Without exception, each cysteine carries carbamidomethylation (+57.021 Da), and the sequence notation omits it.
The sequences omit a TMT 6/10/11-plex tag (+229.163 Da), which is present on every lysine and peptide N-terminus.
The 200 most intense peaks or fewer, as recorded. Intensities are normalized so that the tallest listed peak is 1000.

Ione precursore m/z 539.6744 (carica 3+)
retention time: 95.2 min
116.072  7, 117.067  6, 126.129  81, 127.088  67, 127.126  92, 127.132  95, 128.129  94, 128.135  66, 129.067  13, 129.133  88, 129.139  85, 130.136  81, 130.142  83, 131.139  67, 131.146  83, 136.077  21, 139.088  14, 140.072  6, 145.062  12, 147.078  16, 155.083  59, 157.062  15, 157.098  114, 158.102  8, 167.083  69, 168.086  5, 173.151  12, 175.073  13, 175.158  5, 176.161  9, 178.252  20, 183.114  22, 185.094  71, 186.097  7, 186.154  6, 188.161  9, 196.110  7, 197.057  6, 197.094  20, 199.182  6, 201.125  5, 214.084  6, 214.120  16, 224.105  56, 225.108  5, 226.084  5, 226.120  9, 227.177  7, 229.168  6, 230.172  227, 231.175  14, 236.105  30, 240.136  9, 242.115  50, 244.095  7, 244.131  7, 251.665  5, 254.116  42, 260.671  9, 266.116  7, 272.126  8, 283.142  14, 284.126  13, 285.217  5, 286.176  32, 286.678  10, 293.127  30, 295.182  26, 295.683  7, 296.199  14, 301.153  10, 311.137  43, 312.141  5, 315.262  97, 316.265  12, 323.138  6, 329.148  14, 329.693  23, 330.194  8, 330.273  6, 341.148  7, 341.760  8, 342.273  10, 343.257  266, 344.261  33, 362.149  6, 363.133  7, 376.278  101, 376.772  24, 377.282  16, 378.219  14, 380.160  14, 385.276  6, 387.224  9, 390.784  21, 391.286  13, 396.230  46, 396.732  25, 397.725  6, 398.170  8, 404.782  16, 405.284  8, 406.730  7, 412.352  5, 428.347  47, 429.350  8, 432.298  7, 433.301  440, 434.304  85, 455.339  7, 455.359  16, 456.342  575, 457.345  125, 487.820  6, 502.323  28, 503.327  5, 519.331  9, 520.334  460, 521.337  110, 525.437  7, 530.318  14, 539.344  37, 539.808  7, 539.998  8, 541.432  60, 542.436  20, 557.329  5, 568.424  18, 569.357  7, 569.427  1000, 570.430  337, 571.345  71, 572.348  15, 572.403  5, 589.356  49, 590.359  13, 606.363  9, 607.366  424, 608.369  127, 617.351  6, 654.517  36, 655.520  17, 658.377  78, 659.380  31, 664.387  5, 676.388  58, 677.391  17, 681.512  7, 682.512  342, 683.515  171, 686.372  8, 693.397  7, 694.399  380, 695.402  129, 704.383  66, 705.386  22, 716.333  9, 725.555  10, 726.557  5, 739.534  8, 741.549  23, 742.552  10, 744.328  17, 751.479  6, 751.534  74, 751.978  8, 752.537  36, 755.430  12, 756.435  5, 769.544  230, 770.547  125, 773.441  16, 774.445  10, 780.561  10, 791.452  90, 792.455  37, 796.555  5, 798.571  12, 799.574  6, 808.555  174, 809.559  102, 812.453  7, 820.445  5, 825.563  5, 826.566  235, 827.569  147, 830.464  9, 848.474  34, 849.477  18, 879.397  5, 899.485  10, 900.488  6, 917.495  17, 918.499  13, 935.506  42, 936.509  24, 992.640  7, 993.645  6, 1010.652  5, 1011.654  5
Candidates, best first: {"IILISGPSSSGK": "99%"}
Molecular formula: C67[13C]8H131N15[15N]2O21
Calculated monoisotopic mass: 1615.9915 Da
Error: +6.1 ppm
Explained intensity: 88%
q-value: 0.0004
Taxon: Desulfitobacterium hafniense
Neutral mass: 1616.001 Da
Stretches of unproven order: none
Peak annotations:
mz,ion
117.07,int SG-CO
126.13,reporter ion
127.09,int GP-CO
127.13,reporter ion
127.13,reporter ion
128.13,reporter ion
128.14,reporter ion
129.13,reporter ion
129.14,reporter ion
130.14,reporter ion
130.14,reporter ion
131.14,reporter ion
131.15,reporter ion
145.06,int SG
147.08,int SS-CO
155.08,int GP
157.06,int SS-H2O
157.10,int PS-CO
158.10,int PS-CO isotope
167.08,int PS-H2O
168.09,int PS-H2O isotope
175.07,int SS
183.11,int IS-H2O
185.09,int PS
186.10,int PS isotope
199.18,int IL-CO
201.13,int IS
224.11,int SGP-H2O
225.11,int SGP-H2O isotope
227.18,int IL
230.17,intact tag
231.18,intact tag isotope
242.12,int SGP
251.67,y3-H2O²⁺
254.12,int PSS-H2O
260.67,y3²⁺
272.13,int PSS
295.18,y4-H2O²⁺
295.68,y4-H2O²⁺ isotope
315.26,a1
316.27,a1 isotope
329.15,int SGPS
343.26,b1
344.26,b1 isotope
376.28,y1
377.28,y1 isotope
387.22,y6-H2O²⁺
396.23,y6²⁺
396.73,y6²⁺ isotope
428.35,a2
429.35,a2 isotope
433.30,y2
434.30,y2 isotope
456.34,b2
457.35,b2 isotope
502.32,y3-H2O
503.33,y3-H2O isotope
520.33,y3
521.34,y3 isotope
541.43,a3
542.44,a3 isotope
569.43,b3
570.43,b3 isotope
589.36,y4-H2O
590.36,y4-H2O isotope
607.37,y4
608.37,y4 isotope
654.52,a4
655.52,a4 isotope
676.39,y5-H2O
677.39,y5-H2O isotope
682.51,b4
683.52,b4 isotope
694.40,y5
695.40,y5 isotope
741.55,a5
742.55,a5 isotope
751.53,b5-H2O
752.54,b5-H2O isotope
769.54,b5
770.55,b5 isotope
773.44,y6-H2O
774.45,y6-H2O isotope
791.45,y6
792.46,y6 isotope
798.57,a6
799.57,a6 isotope
808.56,b6-H2O
809.56,b6-H2O isotope
826.57,b6
827.57,b6 isotope
830.46,y7-H2O
848.47,y7
849.48,y7 isotope
917.50,y8-H2O
918.50,y8-H2O isotope
935.51,y8
936.51,y8 isotope
992.64,b8-H2O
993.65,b8-H2O isotope
1010.65,b8
1011.65,b8 isotope

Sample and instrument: Sample source (organism): Desulfitobacterium hafniense DCB-2. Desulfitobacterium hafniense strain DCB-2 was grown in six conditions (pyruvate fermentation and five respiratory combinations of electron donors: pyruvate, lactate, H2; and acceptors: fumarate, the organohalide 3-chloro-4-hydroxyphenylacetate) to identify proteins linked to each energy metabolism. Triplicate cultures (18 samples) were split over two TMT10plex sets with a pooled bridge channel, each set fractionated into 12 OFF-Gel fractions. The sample: strain: DCB-2; material: cells; extract: OFF-Gel peptide fraction; fraction: 12. Peptides were produced with trypsin as the protease. MS2 spectra: HCD, acquired on Orbitrap Fusion Lumos.